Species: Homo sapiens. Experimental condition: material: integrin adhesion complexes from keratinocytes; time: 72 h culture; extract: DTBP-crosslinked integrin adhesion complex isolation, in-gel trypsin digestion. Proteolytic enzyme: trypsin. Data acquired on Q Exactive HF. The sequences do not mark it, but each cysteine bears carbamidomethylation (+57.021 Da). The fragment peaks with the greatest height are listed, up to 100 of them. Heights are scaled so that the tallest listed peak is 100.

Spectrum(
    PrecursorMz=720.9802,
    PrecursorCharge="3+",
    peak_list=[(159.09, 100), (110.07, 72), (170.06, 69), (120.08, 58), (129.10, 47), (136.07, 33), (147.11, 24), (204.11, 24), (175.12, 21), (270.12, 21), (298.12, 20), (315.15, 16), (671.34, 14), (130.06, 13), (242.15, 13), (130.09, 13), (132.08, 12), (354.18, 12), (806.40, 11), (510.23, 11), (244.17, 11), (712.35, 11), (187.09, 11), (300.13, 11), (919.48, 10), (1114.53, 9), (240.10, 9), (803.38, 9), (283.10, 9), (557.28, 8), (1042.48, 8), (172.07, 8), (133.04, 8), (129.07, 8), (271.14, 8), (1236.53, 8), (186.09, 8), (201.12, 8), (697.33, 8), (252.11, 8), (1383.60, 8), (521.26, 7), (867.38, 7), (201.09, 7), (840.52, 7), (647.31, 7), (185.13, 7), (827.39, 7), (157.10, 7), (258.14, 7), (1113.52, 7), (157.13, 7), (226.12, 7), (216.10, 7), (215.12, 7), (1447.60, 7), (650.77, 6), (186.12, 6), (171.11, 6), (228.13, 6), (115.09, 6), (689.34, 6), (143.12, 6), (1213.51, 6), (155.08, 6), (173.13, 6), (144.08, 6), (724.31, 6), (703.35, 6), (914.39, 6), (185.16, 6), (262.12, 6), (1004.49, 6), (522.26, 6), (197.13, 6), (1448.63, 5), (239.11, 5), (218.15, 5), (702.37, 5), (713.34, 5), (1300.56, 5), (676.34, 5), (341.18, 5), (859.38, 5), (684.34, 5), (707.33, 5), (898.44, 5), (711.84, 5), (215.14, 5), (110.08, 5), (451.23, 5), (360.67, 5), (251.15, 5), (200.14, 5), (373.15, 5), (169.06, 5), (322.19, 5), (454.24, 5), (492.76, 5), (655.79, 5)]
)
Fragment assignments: 110.07 -> H immonium, 120.08 -> F immonium, 133.04 -> C(cam) immonium, 159.09 -> W immonium, 270.12 -> y2, 271.14 -> GNV internal, 298.12 -> b2-NH3, 315.15 -> b2, 322.19 -> ALH internal, 360.67 -> y6 2+, 451.23 -> HEAL internal, 454.24 -> y4, 650.77 -> y11 2+, 724.31 -> y12 2+, 803.38 -> y7-CH4SO, 859.38 -> y15 2+, 867.38 -> y7, 1213.51 -> y10, 1236.53 -> y11-CH4SO, 1383.60 -> y12-CH4SO, 1447.60 -> y12
Candidates:
1. WQEGNVFSCSVM(+15.99)HEALHN, 95%
Modifications: oxidation on M12; Calculated mass: 2159.9153 Da; Bonds covered: 9 of 17; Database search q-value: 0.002; Protein's organism: Homo sapiens; Measured neutral mass: 2159.919 Da; Termini: one end was not made by the enzyme